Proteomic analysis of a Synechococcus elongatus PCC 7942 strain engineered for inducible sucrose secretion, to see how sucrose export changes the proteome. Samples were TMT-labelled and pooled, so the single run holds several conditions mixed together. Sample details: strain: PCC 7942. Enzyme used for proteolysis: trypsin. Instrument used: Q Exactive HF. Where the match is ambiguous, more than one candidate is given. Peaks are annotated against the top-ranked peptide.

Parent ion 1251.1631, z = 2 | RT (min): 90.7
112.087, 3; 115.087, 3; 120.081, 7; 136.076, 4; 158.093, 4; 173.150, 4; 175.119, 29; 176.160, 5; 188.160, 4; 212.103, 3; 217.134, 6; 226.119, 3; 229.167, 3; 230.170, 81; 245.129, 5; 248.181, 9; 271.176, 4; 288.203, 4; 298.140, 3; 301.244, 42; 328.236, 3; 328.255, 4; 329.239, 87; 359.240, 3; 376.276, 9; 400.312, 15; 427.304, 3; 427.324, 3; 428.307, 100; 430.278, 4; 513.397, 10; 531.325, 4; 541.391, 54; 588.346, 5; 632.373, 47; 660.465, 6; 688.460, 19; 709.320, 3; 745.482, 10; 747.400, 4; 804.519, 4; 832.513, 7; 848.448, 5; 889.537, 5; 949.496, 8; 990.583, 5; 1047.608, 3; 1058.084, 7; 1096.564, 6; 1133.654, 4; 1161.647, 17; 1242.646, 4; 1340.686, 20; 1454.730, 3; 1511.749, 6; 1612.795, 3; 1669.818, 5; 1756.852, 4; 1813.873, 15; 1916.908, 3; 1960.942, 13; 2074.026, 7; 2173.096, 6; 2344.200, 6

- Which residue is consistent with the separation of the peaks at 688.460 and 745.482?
  A difference of 57.022 is observed; it matches glycine (G), residue mass 57.021.

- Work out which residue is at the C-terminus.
  It is arginine (R).

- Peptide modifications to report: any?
  Yes, the peptide bears a TMT 6/10/11-plex tag on the N-terminus.

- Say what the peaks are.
  y1 +R = 175.119, y2 +L = 288.203, y3 +A = 359.240, y4 +A = 430.278, y5 +T = 531.325, y6 +T = 632.373, y7 +D = 747.400, y8 +T = 848.448, y9 +T = 949.496, y10 +F = 1096.564, y12 +PF = 1340.686, y13 +N = 1454.730, y14 +G = 1511.749, y15 +T = 1612.795, y16 +G = 1669.818, y17 +S = 1756.852, y18 +G = 1813.873, y19 +F = 1960.942, y20 +I = 2074.026, y21 +V = 2173.096, b1 +(+229.16)-V = 329.239, b2 +V = 428.307, b3 +I = 541.391, b4 +F = 688.460, b5 +G = 745.482, b6 +S = 832.513, b7 +G = 889.537, b8 +T = 990.583, b9 +G = 1047.608, b10 +N = 1161.647, y1-NH3 = 158.093, y2-NH3 = 271.176, a1 = 301.244, a2 = 400.312, a3 = 513.397, a4 = 660.465, a6 = 804.519, a10 = 1133.654, precursor-NH3++ = 1242.646, internal NP = 212.103, internal PF-CO = 217.134, internal PF = 245.129, internal PFFTTD = 709.320, R-NH3 immonium = 112.087, F immonium = 120.081, cleaved tag = 230.170

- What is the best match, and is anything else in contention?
    (+229.16)-VVIFGSGTGNPFFTTDTTAALR (confidence 99%)

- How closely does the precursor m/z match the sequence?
  m/z (calc) = 1251.1655; error = -1.9 ppm.

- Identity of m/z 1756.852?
  The signal at m/z 1756.852 is annotated y17: the last 17 residues (SGTGNPFFTTDTTAALR), charge 1+.

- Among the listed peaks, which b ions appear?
  b1, b2, b3, b4, b5, b6, b7, b8, b9 and b10.